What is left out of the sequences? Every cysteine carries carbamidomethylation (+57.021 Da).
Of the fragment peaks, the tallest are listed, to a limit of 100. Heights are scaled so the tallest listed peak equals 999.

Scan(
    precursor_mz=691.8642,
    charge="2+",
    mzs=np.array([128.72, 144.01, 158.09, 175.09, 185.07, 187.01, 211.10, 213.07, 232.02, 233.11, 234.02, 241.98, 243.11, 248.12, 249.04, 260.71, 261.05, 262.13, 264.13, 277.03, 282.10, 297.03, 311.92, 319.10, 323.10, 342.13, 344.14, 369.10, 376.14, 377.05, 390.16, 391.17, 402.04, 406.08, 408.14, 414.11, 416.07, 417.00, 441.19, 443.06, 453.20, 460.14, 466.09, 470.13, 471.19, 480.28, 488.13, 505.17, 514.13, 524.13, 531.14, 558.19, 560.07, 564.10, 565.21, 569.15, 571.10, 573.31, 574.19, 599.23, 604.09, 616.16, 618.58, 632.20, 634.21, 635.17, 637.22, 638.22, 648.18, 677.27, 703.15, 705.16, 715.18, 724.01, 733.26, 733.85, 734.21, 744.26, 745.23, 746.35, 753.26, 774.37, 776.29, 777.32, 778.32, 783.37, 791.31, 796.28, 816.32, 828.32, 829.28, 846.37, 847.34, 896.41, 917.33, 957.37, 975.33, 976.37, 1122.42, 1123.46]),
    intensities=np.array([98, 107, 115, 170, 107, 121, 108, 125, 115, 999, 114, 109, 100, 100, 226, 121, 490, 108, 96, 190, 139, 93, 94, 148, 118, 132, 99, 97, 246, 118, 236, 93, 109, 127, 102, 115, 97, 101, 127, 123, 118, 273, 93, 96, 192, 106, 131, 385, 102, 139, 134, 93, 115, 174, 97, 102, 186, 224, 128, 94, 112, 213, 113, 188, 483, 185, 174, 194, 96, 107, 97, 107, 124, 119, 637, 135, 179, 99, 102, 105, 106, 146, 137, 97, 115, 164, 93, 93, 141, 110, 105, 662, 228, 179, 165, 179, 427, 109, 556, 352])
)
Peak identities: 248.12 = y2, 319.10 = y3, 376.14 = y4, 505.17 = y5, 634.21 = y6, 733.26 = y7, 846.37 = y8, 975.33 = y9, 1122.42 = y10, 261.05 = b2, 408.14 = b3, 616.16 = y6-H2O, 828.32 = y8-H2O, 957.37 = y9-H2O, 390.16 = b3-H2O, 632.20 = b5-H2O, 233.11 = a2, 488.13 = y5-NH3 or y9^2, 635.17 = y6 M+1, 847.34 = y8 M+1, 976.37 = y9 M+1, 1123.46 = y10 M+1
Potential peptides:
* FLFELVEEGATK (prob. 99%)
PTMs: none; Cleavages seen: 9 of 11; Source protein: UspA (Tery_3966, Q10XN3); Taxon: Trichodesmium erythraeum; Neutral mass: 1381.714 Da; Order taken from the database: F1-L2, T11-K12

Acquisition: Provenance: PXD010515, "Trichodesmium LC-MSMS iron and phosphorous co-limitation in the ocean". Biological source: Trichodesmium erythraeum IMS101. Conditions of this sample: strain: IMS101. Protease: trypsin. The mass spectrometer used for acquisition was Orbitrap Fusion. Fragment tolerance: 0.5 m/z.